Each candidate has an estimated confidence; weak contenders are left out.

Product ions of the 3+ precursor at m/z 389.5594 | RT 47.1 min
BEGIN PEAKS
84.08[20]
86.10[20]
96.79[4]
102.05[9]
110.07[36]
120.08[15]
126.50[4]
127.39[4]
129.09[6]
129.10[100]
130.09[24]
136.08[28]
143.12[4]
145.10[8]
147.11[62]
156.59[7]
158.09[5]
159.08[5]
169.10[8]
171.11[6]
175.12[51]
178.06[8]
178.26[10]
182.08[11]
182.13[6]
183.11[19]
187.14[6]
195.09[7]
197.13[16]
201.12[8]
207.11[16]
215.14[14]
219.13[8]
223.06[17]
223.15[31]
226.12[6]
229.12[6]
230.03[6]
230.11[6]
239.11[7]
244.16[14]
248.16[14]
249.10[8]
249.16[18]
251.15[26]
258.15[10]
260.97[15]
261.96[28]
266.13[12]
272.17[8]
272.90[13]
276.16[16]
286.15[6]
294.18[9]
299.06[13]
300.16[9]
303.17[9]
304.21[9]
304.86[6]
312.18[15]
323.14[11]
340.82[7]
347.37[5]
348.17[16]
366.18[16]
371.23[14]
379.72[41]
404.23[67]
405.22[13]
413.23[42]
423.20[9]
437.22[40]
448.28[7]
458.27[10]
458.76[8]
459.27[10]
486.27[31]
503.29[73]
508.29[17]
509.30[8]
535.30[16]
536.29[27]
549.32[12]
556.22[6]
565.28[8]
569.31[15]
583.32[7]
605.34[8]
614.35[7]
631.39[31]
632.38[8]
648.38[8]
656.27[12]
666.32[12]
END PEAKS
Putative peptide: HIDAVKVTQR
Estimated confidence: 0.99
Mods: none
Calculated monoisotopic mass: 1165.6568 Da
Matched intensity: 35%
Explained peaks:
| m/z | ion |
|---|---|
| 175.12 | y1 |
| 303.17 | y2 |
| 404.23 | y3 |
| 503.29 | y4 |
| 631.39 | y5 |
| 458.76 | y8++ |
| 251.15 | b2 |
| 366.18 | b3 |
| 437.22 | b4 |
| 536.29 | b5 |
| 158.09 | y1-NH3 |
| 286.15 | y2-NH3 |
| 486.27 | y4-NH3 |
| 348.17 | b3-H2O |
| 223.15 | a2 |
| 508.29 | a5 |
| 84.08 | immonium K-NH3 |
| 86.10 | immonium L/I |
| 110.07 | immonium H |

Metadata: Recorded for this sample: organism: Saccharomyces cerevisiae. Protease for the digest: trypsin. Fragmentation was done with HCD.